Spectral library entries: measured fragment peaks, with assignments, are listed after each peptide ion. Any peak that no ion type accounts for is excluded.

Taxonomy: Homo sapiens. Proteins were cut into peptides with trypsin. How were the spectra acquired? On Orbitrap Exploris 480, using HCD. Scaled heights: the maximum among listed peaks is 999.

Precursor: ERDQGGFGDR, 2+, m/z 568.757
158.09 [196] "y1-NH3"
175.12 [999] "y1"
269.12 [156] "b2-NH3"
401.18 [307] "b3"
504.24 [279] "y9(2+)"
551.25 [368] "y5"
559.75 [574] "prec-H2O(2+)"
560.25 [319] "prec-NH3(2+)"
608.28 [217] "y6"
736.34 [379] "y7"
851.37 [234] "y8"
962.40 [445] "b9"
Reliability: 99%

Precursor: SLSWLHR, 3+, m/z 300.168
110.07 [102] "imm(H)"
112.09 [45] "imm(R-NH3)"
158.09 [70] "y1-NH3"
159.09 [152] "imm(W)"
173.13 [999] "a2"
175.12 [604] "y1"
201.12 [68] "b2"
246.12 [450] "SW-CO internal"
251.15 [59] "LH internal"
274.12 [223] "SW internal"
295.15 [55] "y2-NH3"
297.66 [113] "y4-NH3(2+)"
306.17 [59] "y4(2+)"
312.18 [323] "y2"
349.69 [127] "y5(2+)"
408.24 [50] "y3-NH3"
425.26 [923] "y3"
611.34 [142] "y4"
698.37 [151] "y5"
Reliability: 99%

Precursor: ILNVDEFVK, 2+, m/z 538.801
120.08 [707] "imm(F)"
129.10 [364] "y1-H2O"
130.09 [204] "y1-NH3"
147.11 [317] "y1"
186.12 [115] "NV-CO internal"
199.18 [959] "a2"
214.12 [113] "NV internal"
227.18 [266] "b2"
228.13 [107] "LN internal"
245.08 [105] "DE internal"
246.18 [116] "y2"
341.22 [135] "b3"
392.15 [171] "DEF internal"
393.25 [171] "y3"
458.19 [188] "NVDE internal"
522.29 [181] "y4"
637.32 [280] "y5"
736.39 [214] "y6"
833.40 [131] "y7-NH3"
850.43 [999] "y7"
963.52 [418] "y8"
Reliability: 99%